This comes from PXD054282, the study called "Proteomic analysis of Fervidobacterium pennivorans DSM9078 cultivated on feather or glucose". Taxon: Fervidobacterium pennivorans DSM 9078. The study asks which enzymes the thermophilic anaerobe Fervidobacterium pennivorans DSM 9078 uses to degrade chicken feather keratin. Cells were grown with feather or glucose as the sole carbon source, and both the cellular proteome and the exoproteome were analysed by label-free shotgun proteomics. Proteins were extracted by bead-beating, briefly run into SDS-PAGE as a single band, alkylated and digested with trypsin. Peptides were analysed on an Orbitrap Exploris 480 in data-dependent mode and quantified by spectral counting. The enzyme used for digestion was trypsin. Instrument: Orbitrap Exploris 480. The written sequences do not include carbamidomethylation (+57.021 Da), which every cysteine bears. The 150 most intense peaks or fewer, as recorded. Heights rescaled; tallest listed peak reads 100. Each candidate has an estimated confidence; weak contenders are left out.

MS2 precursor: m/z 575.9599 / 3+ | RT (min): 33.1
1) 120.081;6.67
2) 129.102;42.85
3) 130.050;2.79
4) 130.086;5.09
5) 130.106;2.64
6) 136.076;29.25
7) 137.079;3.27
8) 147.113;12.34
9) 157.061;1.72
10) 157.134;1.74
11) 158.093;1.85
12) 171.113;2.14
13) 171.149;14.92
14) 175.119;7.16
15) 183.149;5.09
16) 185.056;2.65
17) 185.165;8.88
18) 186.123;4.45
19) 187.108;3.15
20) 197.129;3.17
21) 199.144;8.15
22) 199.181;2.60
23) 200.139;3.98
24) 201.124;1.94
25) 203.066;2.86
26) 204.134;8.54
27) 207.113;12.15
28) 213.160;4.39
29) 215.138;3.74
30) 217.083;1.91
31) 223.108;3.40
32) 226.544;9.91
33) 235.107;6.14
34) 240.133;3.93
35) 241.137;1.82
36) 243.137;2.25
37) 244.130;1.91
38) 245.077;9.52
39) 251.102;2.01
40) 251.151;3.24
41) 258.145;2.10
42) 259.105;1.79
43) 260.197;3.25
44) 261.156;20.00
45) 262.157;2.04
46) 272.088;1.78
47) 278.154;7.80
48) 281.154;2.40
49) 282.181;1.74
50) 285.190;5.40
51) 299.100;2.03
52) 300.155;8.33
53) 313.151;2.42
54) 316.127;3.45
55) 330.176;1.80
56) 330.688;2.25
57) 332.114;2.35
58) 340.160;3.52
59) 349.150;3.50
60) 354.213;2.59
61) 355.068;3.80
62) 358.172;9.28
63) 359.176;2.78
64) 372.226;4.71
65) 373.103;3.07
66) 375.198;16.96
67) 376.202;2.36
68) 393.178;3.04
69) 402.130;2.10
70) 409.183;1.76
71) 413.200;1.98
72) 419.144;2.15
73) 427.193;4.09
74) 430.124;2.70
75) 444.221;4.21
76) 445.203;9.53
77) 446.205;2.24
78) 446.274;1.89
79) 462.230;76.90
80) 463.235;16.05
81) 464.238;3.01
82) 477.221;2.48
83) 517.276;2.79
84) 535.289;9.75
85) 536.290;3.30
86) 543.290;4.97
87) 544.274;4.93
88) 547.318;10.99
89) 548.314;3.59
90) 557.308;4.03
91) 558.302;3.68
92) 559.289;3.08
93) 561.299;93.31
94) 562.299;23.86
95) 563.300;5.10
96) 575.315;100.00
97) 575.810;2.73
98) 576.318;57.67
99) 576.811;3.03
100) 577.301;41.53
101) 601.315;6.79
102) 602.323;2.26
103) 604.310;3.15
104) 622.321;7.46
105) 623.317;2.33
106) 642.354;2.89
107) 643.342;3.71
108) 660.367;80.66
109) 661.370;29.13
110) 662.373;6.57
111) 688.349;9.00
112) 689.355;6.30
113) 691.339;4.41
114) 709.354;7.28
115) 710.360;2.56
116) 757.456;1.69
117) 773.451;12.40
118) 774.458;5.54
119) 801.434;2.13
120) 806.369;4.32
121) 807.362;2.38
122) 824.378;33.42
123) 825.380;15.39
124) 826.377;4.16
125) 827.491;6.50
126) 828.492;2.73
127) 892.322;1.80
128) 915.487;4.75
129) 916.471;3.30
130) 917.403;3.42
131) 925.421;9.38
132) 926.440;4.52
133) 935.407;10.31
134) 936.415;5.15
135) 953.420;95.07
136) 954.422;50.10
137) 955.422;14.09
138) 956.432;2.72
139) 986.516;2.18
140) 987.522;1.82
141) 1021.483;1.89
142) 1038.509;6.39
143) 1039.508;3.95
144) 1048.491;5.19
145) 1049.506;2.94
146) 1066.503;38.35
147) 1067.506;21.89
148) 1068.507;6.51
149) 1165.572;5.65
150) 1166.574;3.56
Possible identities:
1. KGVSYSSDEIVVSNGGK [99%]
Monoisotopic mass: 1724.8581 Da
Intensity explained: 69%
Source protein: Aspartate/tyrosine/aromatic aminotransferase (Ferpe_1083, H9UCE5)
Location: 81-97
Order not shown by the fragments: K1-G2
Ions assigned: y1-H2O at 129.102, y1-NH3 at 130.086, y1-H2O+i at 130.106, Y immonium at 136.076, Y immonium+i at 137.079, y1 at 147.113, internal VV-CO at 171.149, internal SD-H2O at 185.056, internal IV-CO at 185.165, b2 at 186.123, y2-NH3 at 187.108, internal VV at 199.144, internal SD at 203.066, y2 at 204.134, internal IV at 213.160, internal DE-CO at 217.083, y5-NH3^2 at 223.108, y3-NH3 at 244.130, internal DE at 245.077, internal SY at 251.102, internal SNG at 259.105, y3 at 261.156, y3+i at 262.157, y6^2 at 281.154, b3 at 285.190, internal SNGG at 316.127, y7^2 at 330.688, b4-H2O at 354.213, y4-NH3 at 358.172, y4-NH3+i at 359.176, b4 at 372.226, y4 at 375.198, y4+i at 376.202, y5-H2O at 444.221, y5-NH3 at 445.203, y5-NH3+i at 446.205, y5 at 462.230, y5+i at 463.235, y5+2i at 464.238, b5-H2O at 517.276, b5 at 535.289, b5+i at 536.290, y6-H2O at 543.290, y6-NH3 at 544.274, y6 at 561.299, y6+i at 562.299, y6+2i at 563.300, b6-H2O at 604.310, b6 at 622.321, y7-H2O at 642.354, y7-NH3 at 643.342, y7 at 660.367, y7+i at 661.370, y7+2i at 662.373, b7-H2O at 691.339, b7 at 709.354, b7+i at 710.360, y8 at 773.451, y8+i at 774.458, b8-H2O at 806.369, b8 at 824.378, b8+i at 825.380, b8+2i at 826.377, a9 at 925.421, b9-H2O at 935.407, b9-H2O+i at 936.415, b9 at 953.420, b9+i at 954.422, b9+2i at 955.422, b9+3i at 956.432, a10 at 1038.509, a10+i at 1039.508, b10-H2O at 1048.491, b10 at 1066.503, b10+i at 1067.506, b10+2i at 1068.507, b11 at 1165.572, b11+i at 1166.574